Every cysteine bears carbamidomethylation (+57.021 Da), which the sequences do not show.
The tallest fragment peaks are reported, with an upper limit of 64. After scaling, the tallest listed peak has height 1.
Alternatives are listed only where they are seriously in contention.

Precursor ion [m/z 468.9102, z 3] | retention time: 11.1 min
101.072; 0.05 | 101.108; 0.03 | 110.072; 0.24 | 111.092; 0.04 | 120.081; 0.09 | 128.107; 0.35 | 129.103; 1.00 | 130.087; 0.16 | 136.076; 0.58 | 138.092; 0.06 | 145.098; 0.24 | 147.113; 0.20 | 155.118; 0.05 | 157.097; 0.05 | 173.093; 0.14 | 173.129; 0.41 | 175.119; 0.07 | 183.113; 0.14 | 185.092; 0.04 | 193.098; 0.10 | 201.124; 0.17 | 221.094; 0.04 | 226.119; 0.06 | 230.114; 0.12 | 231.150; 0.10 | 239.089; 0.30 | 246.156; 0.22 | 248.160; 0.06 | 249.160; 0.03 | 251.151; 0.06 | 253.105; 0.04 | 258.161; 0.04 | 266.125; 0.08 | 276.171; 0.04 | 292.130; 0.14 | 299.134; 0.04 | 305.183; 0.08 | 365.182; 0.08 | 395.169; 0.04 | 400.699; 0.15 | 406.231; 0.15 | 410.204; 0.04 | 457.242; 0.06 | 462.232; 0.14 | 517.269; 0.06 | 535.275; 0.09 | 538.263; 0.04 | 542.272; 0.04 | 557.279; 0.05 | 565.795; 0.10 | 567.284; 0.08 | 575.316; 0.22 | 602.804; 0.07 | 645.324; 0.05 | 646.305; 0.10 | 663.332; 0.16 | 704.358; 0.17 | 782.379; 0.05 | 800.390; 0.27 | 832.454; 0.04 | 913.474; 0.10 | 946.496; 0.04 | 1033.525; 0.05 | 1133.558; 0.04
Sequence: VTAGYLHQETGTK [almost certain]
Formula: C61H97N17O21; Mass error: +3.0 ppm; Share of listed intensity explained: 67%; Backbone bonds with an ion: 10 of 12; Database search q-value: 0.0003; Species: Nitrospira moscoviensis; Stretches of unproven order: V1-T2, G4-Y5
Interpreted peaks: 129.103 y1-H2O, 136.076 imm Y, 173.129 a2, 800.390 y7, 110.072 imm H, 145.098 internal-TA-CO, 147.113 y1, 201.124 b2, 663.332 y6, 130.087 y1-NH3, 400.699 y7++, 406.231 y4, 292.130 internal-AGY, 173.093 internal-TA, 183.113 b2-H2O, 230.114 internal-TAG, 193.098 internal-GY-CO, 646.305 y6-NH3, 913.474 y8, 535.275 y5, 266.125 internal-HQ, 305.183 y3, 567.284 y10++, 602.804 y11++, 251.151 internal-LH, 248.160 y2, 457.242 y8++, 645.324 y6-H2O, 101.072 imm Q, 782.379 y7-H2O, 395.169 internal-HQE, 1133.558 y10, 221.094 internal-GY, 542.272 internal-YLHQ, 101.108 imm K
Looks chimeric with: KFPSNKELSEAR, charge 3, m/z 469.26; its peaks: 175.119 y1, 246.156 y2, 276.171 b2, 462.232 y4, 575.316 y5, 704.358 y6, 832.454 y7, 946.496 y8, 1033.525 y9

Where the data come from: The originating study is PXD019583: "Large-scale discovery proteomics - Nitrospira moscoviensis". Biological source: Nitrospira moscoviensis. The sample: strain: M-1; genome: NZ_CP011801.1; material: cells; medium: NOB mineral salts medium with nitrite; setting: membrane bioreactor, steady state; extract: membrane protein fraction (DDM solubilised). The protein sample was treated with trypsin for digestion. Instrument = Q Exactive.